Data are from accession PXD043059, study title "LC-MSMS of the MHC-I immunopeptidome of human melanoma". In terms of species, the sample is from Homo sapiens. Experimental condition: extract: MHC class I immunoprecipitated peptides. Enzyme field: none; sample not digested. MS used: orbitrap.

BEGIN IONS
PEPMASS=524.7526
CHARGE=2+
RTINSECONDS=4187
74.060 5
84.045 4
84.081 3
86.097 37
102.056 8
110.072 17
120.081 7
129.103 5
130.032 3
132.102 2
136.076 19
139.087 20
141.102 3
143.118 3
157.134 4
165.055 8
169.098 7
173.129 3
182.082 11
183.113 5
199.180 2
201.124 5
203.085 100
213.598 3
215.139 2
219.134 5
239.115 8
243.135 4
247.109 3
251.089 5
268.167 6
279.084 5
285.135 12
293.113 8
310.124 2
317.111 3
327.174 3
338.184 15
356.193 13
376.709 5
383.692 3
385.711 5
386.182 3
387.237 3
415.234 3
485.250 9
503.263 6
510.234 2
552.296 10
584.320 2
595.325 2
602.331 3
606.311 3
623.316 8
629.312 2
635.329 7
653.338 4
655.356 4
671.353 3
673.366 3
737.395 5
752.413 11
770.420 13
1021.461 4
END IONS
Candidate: M[Oxidation]MPAVFHTV
Confidence: 0.65
Alternatives: MM[Oxidation]PAVFHTV - 0.35
The doubt is over which residue is modified.
Taxon: Homo sapiens
Neutral mass: 1047.491 Da
Ions assigned (first sequence): 219.134 is y2, 356.193 is y3, 503.263 is y4, 602.331 is y5, 673.366 is y6, 770.420 is y7, 385.711 is y7(2+), 279.084 is b2, 201.124 is y2-H2O, 338.184 is y3-H2O, 485.250 is y4-H2O, 584.320 is y5-H2O, 655.356 is y6-H2O, 752.413 is y7-H2O, 376.709 is y7-H2O(2+), 629.312 is b6-CH4SO, 251.089 is a2, 268.167 is internal PAV, 386.182 is internal FHT, 415.234 is internal PAVF, 552.296 is internal PAVFH, 653.338 is internal PAVFHT, 74.060 is imm(T), 110.072 is imm(H), 120.081 is imm(F)